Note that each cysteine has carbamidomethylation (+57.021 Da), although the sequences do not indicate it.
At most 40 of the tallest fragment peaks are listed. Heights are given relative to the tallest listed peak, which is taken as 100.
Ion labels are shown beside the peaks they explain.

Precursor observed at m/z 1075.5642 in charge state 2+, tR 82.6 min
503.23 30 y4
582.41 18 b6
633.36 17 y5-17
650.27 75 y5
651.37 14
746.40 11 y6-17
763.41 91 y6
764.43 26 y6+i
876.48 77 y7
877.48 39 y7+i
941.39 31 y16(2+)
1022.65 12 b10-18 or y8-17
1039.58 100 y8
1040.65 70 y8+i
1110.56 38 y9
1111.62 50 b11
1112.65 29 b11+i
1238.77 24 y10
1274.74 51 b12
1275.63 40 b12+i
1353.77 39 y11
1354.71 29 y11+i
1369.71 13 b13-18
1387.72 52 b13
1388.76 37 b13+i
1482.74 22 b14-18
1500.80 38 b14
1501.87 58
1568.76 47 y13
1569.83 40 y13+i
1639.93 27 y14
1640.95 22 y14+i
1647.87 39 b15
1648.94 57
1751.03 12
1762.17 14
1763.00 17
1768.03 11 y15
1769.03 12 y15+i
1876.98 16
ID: AVVIQASQDQAYLLFNNQK 99%
Modifications: none
Chemical formula: C96H152N26O30
Theoretical neutral mass: 2149.1168 Da
Share of listed intensity explained: 87%
Bonds covered: 12 of 18
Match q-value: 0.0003

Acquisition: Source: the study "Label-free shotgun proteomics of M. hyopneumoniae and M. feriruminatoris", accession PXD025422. Organisms in this study: Mesomycoplasma hyopneumoniae 232 and Mycoplasma feriruminatoris. Sample conditions: strain: 232; material: cells; medium: Hayflick medium without glucose with 0.5% sodium pyruvate; time: 48 h growth. Digested with trypsin. The measurements used LTQ Orbitrap Velos as the mass spectrometer and CID for fragmentation. Fragments were measured at unit resolution, so match them within 0.5 m/z.